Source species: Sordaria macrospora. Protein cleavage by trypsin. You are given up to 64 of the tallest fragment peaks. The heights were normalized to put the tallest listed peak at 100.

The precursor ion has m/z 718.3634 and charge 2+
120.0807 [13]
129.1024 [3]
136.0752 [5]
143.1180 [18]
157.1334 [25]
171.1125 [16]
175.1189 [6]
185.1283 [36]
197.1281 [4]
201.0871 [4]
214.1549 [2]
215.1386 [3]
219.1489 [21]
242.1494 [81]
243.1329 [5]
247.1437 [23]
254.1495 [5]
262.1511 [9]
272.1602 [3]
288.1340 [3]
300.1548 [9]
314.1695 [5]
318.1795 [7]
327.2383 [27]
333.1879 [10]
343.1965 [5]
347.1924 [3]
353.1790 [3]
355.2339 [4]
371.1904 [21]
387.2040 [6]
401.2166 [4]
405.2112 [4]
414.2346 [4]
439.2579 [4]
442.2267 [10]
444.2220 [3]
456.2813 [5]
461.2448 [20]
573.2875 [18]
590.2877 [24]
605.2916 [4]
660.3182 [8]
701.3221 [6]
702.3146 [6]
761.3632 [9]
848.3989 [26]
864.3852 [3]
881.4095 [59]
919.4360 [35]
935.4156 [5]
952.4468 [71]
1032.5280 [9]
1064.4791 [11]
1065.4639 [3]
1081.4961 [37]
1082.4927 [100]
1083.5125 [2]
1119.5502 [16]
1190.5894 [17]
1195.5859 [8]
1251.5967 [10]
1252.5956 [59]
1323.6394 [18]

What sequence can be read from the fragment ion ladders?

A precursor at m/z 718.3634 with charge 2+ means a neutral mass of 1434.712 Da.

y ladder from the C-terminus, baseline water + proton = 19.018:
y1 175.1189: +156.1011 = R
y2 262.1511: +87.0322 = S
y3 333.1879: +71.0368 = A
y4 461.2448: +128.0569 = Q
y5 590.2877: +129.0429 = E
y7 881.4095: +291.1218 = maybe Q + Y; order not shown
y8 952.4468: +71.0373 = A
y9 1081.4961: +129.0493 = E
y11 1251.5967: +170.1006 = maybe A + V, or G + L/I; order not shown
Whole peptide (MH+) minus the last y ion: 184.12 = maybe A + L/I; order not shown

Reading from the N-terminal end, the b series starts at a proton (1.007):
b2 185.1283: +184.1210 = maybe A + L/I; order not shown
b3 242.1494: +57.0211 = G
b4 355.2339: +113.0845 = L/I

These steps get as far as [184.1210 Da]GLEA[291.1218 Da]EQASR, leaving the gaps open. Read L as L or I.

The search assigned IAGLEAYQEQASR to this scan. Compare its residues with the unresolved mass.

184.1210 = IA (calculated 184.121)
291.1218 = YQ (calculated 291.122)
Whole peptide: calculated 1434.710 Da, measured 1434.712.

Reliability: 0.99
Identified fragments:
ion	m/z
imm Y	136.08
int. GL-CO	143.12
a2+	157.13
int. GL	171.11
y1+	175.12
b2+	185.13
int. EA	201.09
a3+	214.15
int. LE-CO	215.14
b3+	242.15
int. LE	243.13
y2+	262.15
int. GLE	300.15
int. LEA	314.17
a4+	327.24
y3+	333.19
b4+	355.23
int. AGLE	371.19
y4-NH3+	444.22
y4+	461.24
y5+	590.29
y6-NH3+	701.32
y7-NH3+	864.39
y7+	881.41
y8-NH3+	935.42
y8+	952.45
y9+	1081.50
y11+	1251.60
Probable second peptide in the scan: VFASLASTSPEAEK (2+, m/z 718.87): b2+ 247.14, b3+ 318.18, y3+ 347.19, b4+ 405.21, y5+ 573.29, y6+ 660.32, y7+ 761.36, y8+ 848.40, y9+ 919.44, y11+ 1119.55, y12+ 1190.59